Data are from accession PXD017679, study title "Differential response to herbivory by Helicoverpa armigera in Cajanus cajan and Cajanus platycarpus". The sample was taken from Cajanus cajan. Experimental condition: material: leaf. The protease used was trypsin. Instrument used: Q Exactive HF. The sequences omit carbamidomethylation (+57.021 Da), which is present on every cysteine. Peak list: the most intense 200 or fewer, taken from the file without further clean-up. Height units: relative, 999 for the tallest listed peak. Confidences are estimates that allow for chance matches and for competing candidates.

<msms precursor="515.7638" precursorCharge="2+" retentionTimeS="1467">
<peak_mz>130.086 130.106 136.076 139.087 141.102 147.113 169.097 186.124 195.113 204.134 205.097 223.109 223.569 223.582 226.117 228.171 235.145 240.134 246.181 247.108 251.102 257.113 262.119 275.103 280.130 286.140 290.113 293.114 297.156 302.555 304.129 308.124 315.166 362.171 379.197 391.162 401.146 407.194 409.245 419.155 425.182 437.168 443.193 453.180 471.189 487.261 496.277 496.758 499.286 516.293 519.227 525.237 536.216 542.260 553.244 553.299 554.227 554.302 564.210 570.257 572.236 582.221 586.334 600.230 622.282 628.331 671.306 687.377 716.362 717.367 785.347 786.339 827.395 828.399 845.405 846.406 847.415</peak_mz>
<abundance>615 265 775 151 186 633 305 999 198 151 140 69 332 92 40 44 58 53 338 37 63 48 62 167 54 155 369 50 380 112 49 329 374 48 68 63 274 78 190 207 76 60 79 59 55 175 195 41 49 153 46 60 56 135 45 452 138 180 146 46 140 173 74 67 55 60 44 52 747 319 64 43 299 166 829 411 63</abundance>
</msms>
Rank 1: GKEYGSYVK (prob. 99%)
Elemental formula: C47H71N11O15; Monoisotopic mass: 1029.5131 Da; Intensity explained: 67%; Bonds covered: 7 of 8; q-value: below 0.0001; Protein: Haloalkane dehalogenase 2 (KK1_034706, A0A151RMT1); Location: 93-101; Order not shown by the fragments: G1-K2
Peaks accounted for: b2 (186.12); y7 (845.41); imm. Y (136.08); y6 (716.36); y1 (147.11); y1-NH3 (130.09); y5 (553.30); y7 M+1 (846.41); b3-H2O (297.16); b3 (315.17); int(YGS-H2O) (290.11); y2 (246.18); int(YGS) (308.12); y6 M+1 (717.37); b2-NH3 (169.10); y7-H2O (827.40); y4 (496.28); y3 (409.25); y5 M+1 (554.30); int(EY-H2O) (275.10); y7-H2O M+1 (828.40); int(GSYV) (407.19); int(SY-CO) (223.11); b7 (785.35); int(SY) (251.10); y7 M+2 (847.42); int(EYGS) (437.17); int(YGSY) (471.19); b6 (622.28); int(EY) (293.11); y2-H2O (228.17)